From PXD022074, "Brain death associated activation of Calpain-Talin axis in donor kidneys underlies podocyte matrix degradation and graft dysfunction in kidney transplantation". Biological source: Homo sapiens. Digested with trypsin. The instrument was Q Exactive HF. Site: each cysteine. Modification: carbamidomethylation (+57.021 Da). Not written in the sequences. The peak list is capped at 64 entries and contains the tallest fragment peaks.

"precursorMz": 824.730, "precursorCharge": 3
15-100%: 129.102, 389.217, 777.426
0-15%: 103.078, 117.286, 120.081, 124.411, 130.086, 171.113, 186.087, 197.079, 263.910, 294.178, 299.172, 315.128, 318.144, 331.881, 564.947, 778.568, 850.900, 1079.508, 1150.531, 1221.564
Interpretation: IGTDGTQVAM[Oxidation]VQFTDDPRTEFK - weak
Interpreted peaks: F immonium at 120.081 | y1-H2O at 129.102 | y1-NH3 at 130.086 | b2 at 171.113 | y2 at 294.178 | int. QVA at 299.172 | y6 2+ at 389.217 | y6 at 777.426 | y14 2+ at 850.900